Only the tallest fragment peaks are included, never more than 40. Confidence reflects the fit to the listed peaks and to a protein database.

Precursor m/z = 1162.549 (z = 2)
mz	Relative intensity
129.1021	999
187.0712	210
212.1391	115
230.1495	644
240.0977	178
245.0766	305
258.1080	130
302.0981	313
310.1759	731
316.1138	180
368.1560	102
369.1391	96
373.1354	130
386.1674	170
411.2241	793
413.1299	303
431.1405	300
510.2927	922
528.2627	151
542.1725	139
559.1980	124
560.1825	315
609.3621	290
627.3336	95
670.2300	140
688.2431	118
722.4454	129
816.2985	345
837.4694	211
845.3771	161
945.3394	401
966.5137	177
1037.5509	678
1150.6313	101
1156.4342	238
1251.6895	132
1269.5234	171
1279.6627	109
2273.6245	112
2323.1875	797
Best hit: [+42.0106]-SGEDEQQEQTIAEDLVVTKY (firm, 99%)
Modified residues: acetylation on the N-terminus | Calculated mass: 2323.0703 Da | Share of listed intensity explained: 78% | Bond coverage: 17 of 19 | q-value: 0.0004 | Protein match: Proliferation-associated protein 2G4 (Pa2g4, P50580) | Neutral mass: 2323.083 Da | Stretches of unproven order: S1-G2, K19-Y20
Peak assignments: y_2 (310.1759) | y_3 (411.2241) | y_4 (510.2927) | y_5 (609.3621) | y_6 (722.4454) | y_7 (837.4694) | y_8 (966.5137) | y_9 (1037.5509) | y_10 (1150.6313) | y_11 (1251.6895) | b_2 (187.0712) | b_3 (316.1138) | b_4 (431.1405) | b_5 (560.1825) | b_6 (688.2431) | b_7 (816.2985) | b_8 (945.3394) | b_4-H2O (413.1299) | b_5-H2O (542.1725) | b_6-H2O (670.2300) | b_10-H2O (1156.4342) | b_11-H2O (1269.5234) | internal TK-H2O (212.1391) | internal TK (230.1495) | internal EQ-H2O (240.0977) | internal ED (245.0766) | internal EQ (258.1080) | internal GED (302.0981) | internal EQQ-H2O (368.1560) | internal DEQ (373.1354) | internal EQQ (386.1674)

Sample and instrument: Sample origin: Mus musculus. FACS-sorted cells or tissue homogenised in 6 M guanidine HCl, 80% acetonitrile precipitation, HLB µElution SPE, reduction and alkylation; nano-flow LC-MS/MS on Q Exactive Plus, data-dependent acquisition, PEAKS identification. The samples were not digested with a protease.